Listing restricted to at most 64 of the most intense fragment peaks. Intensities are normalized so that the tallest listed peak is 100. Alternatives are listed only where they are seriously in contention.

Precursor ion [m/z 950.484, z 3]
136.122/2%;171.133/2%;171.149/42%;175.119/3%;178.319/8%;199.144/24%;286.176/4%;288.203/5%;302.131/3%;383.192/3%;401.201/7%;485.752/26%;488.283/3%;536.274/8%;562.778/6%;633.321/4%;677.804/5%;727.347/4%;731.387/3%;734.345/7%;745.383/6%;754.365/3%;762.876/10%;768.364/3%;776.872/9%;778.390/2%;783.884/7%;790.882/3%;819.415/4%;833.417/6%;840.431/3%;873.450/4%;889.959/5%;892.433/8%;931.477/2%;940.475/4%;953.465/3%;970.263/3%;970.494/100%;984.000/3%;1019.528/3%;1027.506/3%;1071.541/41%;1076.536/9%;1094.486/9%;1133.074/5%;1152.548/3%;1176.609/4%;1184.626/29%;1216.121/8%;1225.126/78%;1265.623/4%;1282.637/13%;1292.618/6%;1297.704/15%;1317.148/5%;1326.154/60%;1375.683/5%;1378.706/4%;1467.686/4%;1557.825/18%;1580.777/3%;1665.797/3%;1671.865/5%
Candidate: VVSDPSLNAASHNPYLLTPQQEAELR, 99%
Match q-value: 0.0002
Stretches of unproven order: A10-H12, P14-Y15, Q21-E22, A23-E24
Ion assignments: 175.119 [y1], 288.203 [y2], 488.283 [y4], 745.383 [y6], 873.450 [y7], 970.494 [y8], 485.752 [y8²⁺], 1071.541 [y9], 536.274 [y9²⁺], 1184.626 [y10], 1297.704 [y11], 1557.825 [y13], 1671.865 [y14], 984.000 [y17²⁺], 1019.528 [y18²⁺], 1076.536 [y19²⁺], 1133.074 [y20²⁺], 1176.609 [y21²⁺], 1225.126 [y22²⁺], 1282.637 [y23²⁺], 1326.154 [y24²⁺], 1375.683 [y25²⁺], 199.144 [b2], 286.176 [b3], 401.201 [b4], 1292.618 [b13], 776.872 [b15²⁺], 1665.797 [b16], 833.417 [b16²⁺], 889.959 [b17²⁺], 940.475 [b18²⁺], 953.465 [y8-NH3], 1216.121 [y22-H2O²⁺], 1317.148 [y24-H2O²⁺], 383.192 [b4-H2O], 768.364 [b15-NH3²⁺], 931.477 [b18-H2O²⁺], 171.149 [a2], 302.131 [int VSD]

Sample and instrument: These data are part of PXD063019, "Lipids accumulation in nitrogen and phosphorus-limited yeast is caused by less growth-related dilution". The study's record names Yarrowia lipolytica and Rhodotorula toruloides. Recorded for this sample: strain: IFO0880; material: cells; method: label-free data-dependent acquisition, Orbitrap Fusion Lumos. Digestion was done with trypsin. Fragmentation: HCD.